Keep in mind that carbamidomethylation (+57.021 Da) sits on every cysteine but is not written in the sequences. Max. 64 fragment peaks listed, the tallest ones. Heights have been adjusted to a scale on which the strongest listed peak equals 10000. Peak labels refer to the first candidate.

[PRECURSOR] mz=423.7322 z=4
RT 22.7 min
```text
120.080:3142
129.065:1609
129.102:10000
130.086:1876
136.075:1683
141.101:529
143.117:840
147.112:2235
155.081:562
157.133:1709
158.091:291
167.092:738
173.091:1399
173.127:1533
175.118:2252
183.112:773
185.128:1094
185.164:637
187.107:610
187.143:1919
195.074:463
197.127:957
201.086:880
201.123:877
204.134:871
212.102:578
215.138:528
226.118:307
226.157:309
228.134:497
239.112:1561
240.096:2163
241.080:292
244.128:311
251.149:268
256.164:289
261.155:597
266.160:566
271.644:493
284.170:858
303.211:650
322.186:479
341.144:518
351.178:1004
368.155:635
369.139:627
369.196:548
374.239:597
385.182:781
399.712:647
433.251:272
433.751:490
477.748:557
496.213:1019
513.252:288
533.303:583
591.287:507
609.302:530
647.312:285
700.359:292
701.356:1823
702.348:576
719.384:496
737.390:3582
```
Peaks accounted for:
147.112,y1
284.170,y2
737.390,y6
369.196,y6++
533.303,y9++
129.102,y1-H2O
130.086,y1-NH3
266.160,y2-H2O
719.384,y6-H2O
239.112,b2-H2O
240.096,b2-NH3
368.155,b3-H2O
369.139,b3-NH3
496.213,b4-H2O
609.302,b5-H2O
341.144,internal PEN
591.287,internal PENLH
Assignment: QQEQLSLKPENLHK - highly likely
Modified residues: none | Chemical formula: C73H122N22O24 | Theoretical neutral mass: 1690.9002 Da | Share of listed intensity explained: 42% | From protein: Uncharacterized protein (PHATRDRAFT_50388, B7GDY7) | Residues: 54-67 | Taxon: Phaeodactylum tricornutum

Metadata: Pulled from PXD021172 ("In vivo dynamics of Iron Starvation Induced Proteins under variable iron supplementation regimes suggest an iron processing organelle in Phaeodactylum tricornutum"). The material is from Phaeodactylum tricornutum. Sample conditions: material: cells. The protein sample was treated with trypsin for digestion. The experiment used Q Exactive Plus as its mass spectrometer.